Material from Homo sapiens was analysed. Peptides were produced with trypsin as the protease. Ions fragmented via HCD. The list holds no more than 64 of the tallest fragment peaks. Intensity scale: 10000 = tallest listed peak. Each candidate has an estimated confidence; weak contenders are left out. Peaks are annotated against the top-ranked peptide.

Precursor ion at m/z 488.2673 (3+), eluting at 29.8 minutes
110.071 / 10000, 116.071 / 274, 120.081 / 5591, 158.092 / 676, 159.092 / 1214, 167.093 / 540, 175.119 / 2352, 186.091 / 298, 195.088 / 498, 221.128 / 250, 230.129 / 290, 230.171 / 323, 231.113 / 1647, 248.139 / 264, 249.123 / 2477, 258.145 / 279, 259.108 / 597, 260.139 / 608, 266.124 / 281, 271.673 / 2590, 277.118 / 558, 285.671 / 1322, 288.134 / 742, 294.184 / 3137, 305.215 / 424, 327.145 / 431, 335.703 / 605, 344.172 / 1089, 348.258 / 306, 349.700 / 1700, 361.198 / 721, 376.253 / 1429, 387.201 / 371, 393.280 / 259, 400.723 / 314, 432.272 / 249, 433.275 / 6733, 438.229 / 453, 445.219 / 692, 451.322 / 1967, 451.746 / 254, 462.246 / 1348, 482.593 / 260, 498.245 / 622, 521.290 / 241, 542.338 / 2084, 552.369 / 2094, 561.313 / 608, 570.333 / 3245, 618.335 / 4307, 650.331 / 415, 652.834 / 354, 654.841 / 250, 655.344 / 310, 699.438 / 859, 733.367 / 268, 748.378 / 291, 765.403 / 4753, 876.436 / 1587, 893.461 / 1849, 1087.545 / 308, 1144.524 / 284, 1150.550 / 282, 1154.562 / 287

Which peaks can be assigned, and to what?
110.071: imm(H)
120.081: imm(F)
158.092: y1-NH3
159.092: imm(W)
167.093: GH-CO internal
175.119: y1
195.088: GH internal
258.145: GVT internal
260.139: TW-CO internal
266.124: HQ internal
285.671: b3(2+)
288.134: TW internal
305.215: intact tag
344.172: y2-NH3
348.258: a1
349.700: b4(2+)
361.198: y2
376.253: b1
387.201: VTW internal
433.275: b2
438.229: y7-H2O(2+)
445.219: y3-NH3
451.746: b6(2+)
462.246: y3
482.593: p-NH3(3+)
542.338: a3
561.313: y4
570.333: b3
618.335: y5
748.378: y6-NH3
765.403: y6
876.436: y7-NH3
893.461: y7
1087.545: y9

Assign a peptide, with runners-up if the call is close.
[TMTpro]-AGHQFGVTWR (99%)

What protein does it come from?
Small ribosomal subunit protein mS39 (PTCD3, Q96EY7), residues 230 to 239.

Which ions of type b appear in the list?
b1, b2, b3, b4 and b6.

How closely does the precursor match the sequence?
Using the theoretical m/z of 488.2673, one obtains an error of -0.1 ppm.

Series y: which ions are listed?
y1, y2, y3, y4, y5, y6, y7 and y9.